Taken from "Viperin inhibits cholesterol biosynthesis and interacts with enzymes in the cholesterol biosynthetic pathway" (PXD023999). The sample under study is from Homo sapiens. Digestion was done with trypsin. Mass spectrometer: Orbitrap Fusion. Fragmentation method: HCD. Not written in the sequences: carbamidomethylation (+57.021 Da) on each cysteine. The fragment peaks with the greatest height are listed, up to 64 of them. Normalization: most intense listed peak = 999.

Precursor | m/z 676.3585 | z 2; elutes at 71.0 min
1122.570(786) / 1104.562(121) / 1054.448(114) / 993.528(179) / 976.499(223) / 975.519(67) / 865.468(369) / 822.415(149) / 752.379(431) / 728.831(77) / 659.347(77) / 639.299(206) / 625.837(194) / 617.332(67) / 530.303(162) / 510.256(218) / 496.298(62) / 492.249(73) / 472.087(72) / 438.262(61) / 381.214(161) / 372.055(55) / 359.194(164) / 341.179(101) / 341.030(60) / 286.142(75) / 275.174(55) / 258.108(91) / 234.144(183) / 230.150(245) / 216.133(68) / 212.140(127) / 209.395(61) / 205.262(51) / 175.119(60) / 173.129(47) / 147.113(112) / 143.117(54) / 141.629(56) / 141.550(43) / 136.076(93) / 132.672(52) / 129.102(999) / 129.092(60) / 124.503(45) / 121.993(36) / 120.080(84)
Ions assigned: y1+ 147.113; y2+ 234.144; y3+ 381.214; y4+ 510.256; y5+ 639.299; y6+ 752.379; y7+ 865.468; y8+ 993.528; y9+ 1122.570; y10++ 625.837; b2+ 230.150; b3+ 359.194; y1-H2O+ 129.102; y2-H2O+ 216.133; y4-H2O+ 492.249; y8-H2O+ 975.519; y8-NH3+ 976.499; y9-H2O+ 1104.562; b2-H2O+ 212.140; b3-H2O+ 341.179; EQ internal 258.108; imm(F) 120.080
Putative IDs:
1. TKEQILEEFSK, 99%
Modifications: none | Molecular formula: C60H98N14O21 | Mass error: -0.5 ppm | Share of listed intensity explained: 75% | Cleavages seen: 10 of 10 | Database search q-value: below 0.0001 | Protein match: Heterogeneous nuclear ribonucleoprotein Q (SYNCRIP, O60506) | Protein's organism: Homo sapiens | Residues whose order the peaks leave open: none